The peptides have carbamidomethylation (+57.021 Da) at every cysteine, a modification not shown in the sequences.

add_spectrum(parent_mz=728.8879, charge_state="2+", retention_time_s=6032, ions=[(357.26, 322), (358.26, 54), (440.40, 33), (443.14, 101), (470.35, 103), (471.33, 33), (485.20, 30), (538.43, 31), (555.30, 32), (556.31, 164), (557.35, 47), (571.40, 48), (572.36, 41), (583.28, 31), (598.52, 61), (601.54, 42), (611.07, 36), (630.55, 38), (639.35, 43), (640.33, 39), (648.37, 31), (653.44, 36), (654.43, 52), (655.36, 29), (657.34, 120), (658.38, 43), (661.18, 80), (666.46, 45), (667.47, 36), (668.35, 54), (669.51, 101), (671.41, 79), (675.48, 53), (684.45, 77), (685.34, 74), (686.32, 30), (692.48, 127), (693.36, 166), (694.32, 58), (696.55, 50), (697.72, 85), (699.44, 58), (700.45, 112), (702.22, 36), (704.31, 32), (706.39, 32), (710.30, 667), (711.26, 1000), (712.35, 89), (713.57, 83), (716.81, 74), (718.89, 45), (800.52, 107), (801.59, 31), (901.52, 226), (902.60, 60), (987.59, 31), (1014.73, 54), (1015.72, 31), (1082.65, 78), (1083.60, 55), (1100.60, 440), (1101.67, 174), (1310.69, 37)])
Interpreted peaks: 1100.60 (b10), 357.26 (y3), 901.52 (y8), 1101.67 (b10 iso1), 556.31 (b5), 657.34 (b6), 800.52 (y7), 470.35 (y4), 443.14 (b4), 598.52 (y5), 902.60 (y8 iso1), 358.26 (y3 iso1), 1014.73 (y9), 557.35 (b5 iso1), 639.35 (b6-18), 658.38 (b6 iso1), 471.33 (y4 iso1), 987.59 (b9), 538.43 (b5-18), 801.59 (y7 iso1), 1015.72 (y9 iso1)
Putative peptide: (fo)-TGQQLTSDQLPIK, 85%; anything else, 15%
Modifications: formylation on the N-terminus
Monoisotopic mass: 1455.7569 Da
Precursor error: +3.0 ppm
Matched intensity: 36%
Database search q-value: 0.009
Species: Homo sapiens
Neutral mass: 1455.761 Da

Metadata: In terms of species, the sample is from Homo sapiens. Experimental condition: material: carotid atherosclerotic plaque tissue; clinical group: carotid atherosclerosis; method: SDS-PAGE in-gel tryptic digest, label-free LC-MS/MS; fraction: gel band 22. Proteins were cut into peptides with trypsin. Ion dissociation was performed by CID. Fragment tolerance: 0.5 m/z.